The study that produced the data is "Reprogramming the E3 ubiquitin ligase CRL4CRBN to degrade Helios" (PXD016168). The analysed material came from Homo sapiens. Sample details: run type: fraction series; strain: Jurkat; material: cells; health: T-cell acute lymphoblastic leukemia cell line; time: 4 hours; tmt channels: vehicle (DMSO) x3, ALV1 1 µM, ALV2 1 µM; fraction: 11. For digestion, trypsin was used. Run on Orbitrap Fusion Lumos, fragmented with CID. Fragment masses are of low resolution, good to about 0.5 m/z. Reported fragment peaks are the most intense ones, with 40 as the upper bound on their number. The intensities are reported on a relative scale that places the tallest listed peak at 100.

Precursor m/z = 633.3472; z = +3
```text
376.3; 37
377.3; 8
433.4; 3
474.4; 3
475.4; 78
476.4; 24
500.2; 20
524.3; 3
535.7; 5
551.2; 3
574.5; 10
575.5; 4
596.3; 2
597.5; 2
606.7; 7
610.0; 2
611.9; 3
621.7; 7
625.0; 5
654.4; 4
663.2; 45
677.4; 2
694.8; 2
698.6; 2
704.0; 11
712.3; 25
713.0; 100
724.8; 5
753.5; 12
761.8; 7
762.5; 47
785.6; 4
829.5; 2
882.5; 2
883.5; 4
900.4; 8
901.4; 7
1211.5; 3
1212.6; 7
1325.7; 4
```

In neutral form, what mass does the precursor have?
With 1.00728 as the proton mass, (m/z − 1.00728) × 3 = 1897.020 Da.

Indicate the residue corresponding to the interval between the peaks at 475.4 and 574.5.
Taking the difference yields 99.1, in agreement with valine (V), residue mass 99.1.

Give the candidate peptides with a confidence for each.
{"NNTPEC[+57.0215]LAPVDLVVK[+229.1629]": "99%"}

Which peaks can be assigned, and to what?
* 376.3 = y1
* 475.4 = y2
* 574.5 = y3
* 500.2 = y7²⁺
* 829.5 = b7
* 900.4 = b8
* 1211.5 = b11
* 663.2 = b12²⁺
* 712.3 = b13²⁺
* 761.8 = b14²⁺
* 882.5 = b8-H2O
* 377.3 = y1 iso1
* 476.4 = y2 iso1
* 575.5 = y3 iso1

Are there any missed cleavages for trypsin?
No missed sites.

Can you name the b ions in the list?
b7, b8, b11, b12, b13 and b14.

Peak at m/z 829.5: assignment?
m/z 829.5 is due to b7, that is, the first 7 residues (NNTPECL), charge 1+.

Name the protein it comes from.
Abasic site processing protein HMCES (HMCES, Q96FZ2), residues 261 to 275.